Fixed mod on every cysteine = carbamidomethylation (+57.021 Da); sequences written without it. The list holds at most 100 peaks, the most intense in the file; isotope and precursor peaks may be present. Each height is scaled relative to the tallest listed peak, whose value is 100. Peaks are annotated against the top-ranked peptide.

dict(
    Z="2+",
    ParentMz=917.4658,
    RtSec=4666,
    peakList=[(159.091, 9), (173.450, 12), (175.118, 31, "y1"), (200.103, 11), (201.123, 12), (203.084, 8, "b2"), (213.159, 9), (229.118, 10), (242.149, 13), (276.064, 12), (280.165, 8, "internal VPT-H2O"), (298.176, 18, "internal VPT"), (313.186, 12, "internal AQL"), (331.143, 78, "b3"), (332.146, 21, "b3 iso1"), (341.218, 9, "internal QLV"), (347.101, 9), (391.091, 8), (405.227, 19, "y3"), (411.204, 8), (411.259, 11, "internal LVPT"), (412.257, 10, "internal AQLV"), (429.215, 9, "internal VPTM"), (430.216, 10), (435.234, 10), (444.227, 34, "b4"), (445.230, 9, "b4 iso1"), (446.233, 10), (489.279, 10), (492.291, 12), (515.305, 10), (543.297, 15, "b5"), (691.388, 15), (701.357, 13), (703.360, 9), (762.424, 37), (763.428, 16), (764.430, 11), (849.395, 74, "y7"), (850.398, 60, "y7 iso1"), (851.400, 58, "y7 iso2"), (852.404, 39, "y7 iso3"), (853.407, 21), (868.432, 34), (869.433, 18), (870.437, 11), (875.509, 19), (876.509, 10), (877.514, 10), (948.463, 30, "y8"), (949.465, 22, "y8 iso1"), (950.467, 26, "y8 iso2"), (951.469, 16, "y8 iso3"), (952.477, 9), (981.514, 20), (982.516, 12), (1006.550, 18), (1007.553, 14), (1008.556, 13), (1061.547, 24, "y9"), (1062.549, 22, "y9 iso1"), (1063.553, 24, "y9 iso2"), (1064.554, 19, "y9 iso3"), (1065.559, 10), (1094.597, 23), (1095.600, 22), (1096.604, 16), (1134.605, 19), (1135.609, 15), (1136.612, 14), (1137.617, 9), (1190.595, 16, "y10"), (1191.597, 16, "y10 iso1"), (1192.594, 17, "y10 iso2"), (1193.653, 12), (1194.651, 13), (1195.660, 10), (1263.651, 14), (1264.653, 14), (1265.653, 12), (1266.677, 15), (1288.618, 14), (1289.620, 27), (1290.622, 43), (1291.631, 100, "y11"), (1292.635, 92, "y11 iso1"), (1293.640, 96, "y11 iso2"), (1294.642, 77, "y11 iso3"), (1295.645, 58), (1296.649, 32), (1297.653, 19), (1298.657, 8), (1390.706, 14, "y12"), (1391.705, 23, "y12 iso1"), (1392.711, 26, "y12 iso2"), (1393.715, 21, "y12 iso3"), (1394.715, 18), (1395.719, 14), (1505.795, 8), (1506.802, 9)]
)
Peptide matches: {"MAQLVTELVPTMDMVR": "almost certain, 99%"}
Mods: none | Calculated mass: 1832.9198 Da | Matched intensity: 56% | Species: Escherichia coli | Observed mass: 1832.917 Da | Stretches of unproven order: M1-A2, P10-D13, M14-V15

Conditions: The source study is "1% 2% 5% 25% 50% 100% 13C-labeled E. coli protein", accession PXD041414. The sample was prepared from Escherichia coli. Sample conditions: material: cells; medium: M9 minimal medium with glucose; extract: TCA-acetone protein extract, FASP tryptic digest; treatment: 13C-glucose labelling; dose: 5% 13C atom abundance. Peptides were generated by digestion with trypsin. The instrument was Orbitrap Fusion, and the fragmentation method was HCD.